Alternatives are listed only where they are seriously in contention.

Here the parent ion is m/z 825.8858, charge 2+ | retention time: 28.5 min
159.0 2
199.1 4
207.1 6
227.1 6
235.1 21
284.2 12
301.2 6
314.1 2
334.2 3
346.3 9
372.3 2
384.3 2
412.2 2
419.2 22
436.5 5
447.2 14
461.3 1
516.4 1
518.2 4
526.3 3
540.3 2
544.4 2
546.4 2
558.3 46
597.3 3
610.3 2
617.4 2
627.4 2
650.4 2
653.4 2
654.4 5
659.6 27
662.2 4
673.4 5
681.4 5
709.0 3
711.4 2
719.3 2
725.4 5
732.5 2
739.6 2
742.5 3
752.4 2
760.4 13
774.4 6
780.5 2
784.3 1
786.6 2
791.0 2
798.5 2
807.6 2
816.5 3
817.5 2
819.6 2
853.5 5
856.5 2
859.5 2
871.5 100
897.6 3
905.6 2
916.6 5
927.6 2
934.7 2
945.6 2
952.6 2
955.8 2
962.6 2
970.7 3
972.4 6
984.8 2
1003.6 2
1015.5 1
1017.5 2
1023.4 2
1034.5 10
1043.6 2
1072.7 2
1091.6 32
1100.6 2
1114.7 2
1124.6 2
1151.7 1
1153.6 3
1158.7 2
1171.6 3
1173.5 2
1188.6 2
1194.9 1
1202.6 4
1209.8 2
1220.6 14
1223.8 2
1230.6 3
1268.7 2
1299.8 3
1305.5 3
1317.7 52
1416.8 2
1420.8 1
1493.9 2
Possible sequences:
1) YAVPEGYPTDPDAGAK (very high, 99%)
Chemical formula: C74H107N17O26 | Mass error: -0.2 ppm | Intensity explained: 61% | Bonds covered: 11 of 15 | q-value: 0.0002
Interpreted peaks:
mz,ion
207.1,a2
235.1,b2
334.2,b3
346.3,y4
461.3,y5
540.3,y6-H2O
558.3,y6
659.6,y13++
673.4,y7
709.0,y14++
752.4,a7
774.4,y8
780.5,b7
853.5,y9-H2O
859.5,b8-H2O
871.5,y9
1017.5,y10-NH3
1034.5,y10
1091.6,y11
1202.6,y12-H2O
1220.6,y12
1299.8,y13-H2O
1305.5,b12
1317.7,y13
1416.8,y14

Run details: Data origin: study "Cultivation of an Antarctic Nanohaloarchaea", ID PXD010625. The sample: run type: fraction series; organism: Candidatus Nanohaloarchaeum antarcticus with Halorubrum lacusprofundi (enrichment co-culture); material: cells (whole cell protein extract); extract: SDS-PAGE gel slice, in-gel trypsin digest; fraction: gel slice 95-175 kDa. The digesting enzyme was trypsin. Run on Orbitrap Fusion Lumos. Fragment tolerance: 0.5 m/z.